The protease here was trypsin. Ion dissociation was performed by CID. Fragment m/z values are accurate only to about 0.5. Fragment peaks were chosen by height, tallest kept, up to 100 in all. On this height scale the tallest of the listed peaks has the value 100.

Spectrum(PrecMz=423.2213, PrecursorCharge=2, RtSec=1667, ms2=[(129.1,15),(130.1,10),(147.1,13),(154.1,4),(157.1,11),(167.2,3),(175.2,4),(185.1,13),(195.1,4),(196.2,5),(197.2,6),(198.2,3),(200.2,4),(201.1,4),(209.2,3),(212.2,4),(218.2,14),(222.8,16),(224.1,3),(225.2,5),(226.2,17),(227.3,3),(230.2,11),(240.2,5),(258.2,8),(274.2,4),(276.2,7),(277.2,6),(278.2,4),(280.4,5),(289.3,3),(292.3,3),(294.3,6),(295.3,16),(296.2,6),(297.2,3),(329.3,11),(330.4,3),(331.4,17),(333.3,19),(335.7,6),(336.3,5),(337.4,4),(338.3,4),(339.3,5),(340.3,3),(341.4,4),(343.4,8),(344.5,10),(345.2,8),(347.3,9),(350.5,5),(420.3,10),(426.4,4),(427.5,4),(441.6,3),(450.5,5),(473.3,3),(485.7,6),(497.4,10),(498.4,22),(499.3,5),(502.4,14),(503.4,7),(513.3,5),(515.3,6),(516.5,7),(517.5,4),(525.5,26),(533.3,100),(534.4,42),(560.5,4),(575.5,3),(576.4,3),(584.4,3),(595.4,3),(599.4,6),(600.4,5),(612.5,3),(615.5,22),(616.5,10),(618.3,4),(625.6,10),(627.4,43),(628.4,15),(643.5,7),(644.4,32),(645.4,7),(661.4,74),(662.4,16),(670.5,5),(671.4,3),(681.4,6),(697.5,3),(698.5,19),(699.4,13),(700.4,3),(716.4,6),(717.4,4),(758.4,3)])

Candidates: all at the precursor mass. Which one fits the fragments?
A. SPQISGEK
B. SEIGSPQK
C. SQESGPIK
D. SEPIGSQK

A = SPQISGEK.

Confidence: 0.99
Marked peaks:
  533.3 y5
  661.4 y6
  534.4 y5+i
  644.4 y6-NH3
  333.3 y3
  331.4 y6^2
  662.4 y6+i
  295.3 b3-H2O
  129.1 y1-H2O
  185.1 b2
  147.1 y1
  157.1 a2
  420.3 y4
  276.2 y2
  645.4 y6-NH3+i
  515.3 y5-H2O
  681.4 b7-H2O
  513.3 b5
  426.4 b4
  758.4 y7
  167.2 b2-H2O